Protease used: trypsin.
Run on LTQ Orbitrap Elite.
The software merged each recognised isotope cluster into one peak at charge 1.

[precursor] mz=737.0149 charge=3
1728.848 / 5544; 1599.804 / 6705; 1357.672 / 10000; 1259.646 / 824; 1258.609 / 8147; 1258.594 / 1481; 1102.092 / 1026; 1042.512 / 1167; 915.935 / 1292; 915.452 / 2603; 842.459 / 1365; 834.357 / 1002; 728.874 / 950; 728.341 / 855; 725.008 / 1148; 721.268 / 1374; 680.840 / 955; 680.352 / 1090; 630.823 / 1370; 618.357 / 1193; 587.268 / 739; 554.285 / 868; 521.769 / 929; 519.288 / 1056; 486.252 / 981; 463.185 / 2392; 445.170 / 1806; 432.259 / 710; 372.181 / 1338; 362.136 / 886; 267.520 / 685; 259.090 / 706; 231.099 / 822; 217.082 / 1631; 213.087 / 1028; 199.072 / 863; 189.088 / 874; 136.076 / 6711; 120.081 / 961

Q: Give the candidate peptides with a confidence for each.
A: {"ESYTEEIVSEAESHVSGISR": 0.99}

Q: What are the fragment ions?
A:
immonium Y: 136.076
a2: 189.088
b2-H2O: 199.072
int TE-H2O: 213.087
b2: 217.082
int TE: 231.099
b3-H2O: 362.136
int EEI: 372.181
y4: 432.259
b4-H2O: 463.185
y9++: 486.252
y5: 519.288
y10++: 521.769
y6: 618.357
b6-H2O: 721.268
b7-H2O: 834.357
y8: 842.459
y17++: 915.452
y12: 1258.609
y13: 1357.672
y15: 1599.804
y16: 1728.848

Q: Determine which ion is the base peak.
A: Ion: y13. m/z: 1357.672. Corresponds to the last 13 residues (VSEAESHVSGISR), charge 1+.

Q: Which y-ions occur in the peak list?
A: y4, y5, y6, y8, y9, y10, y12, y13, y15, y16 and y17.

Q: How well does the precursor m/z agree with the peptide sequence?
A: +2.1 ppm, based on a calculated m/z of 737.0134.

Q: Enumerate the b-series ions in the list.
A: b2.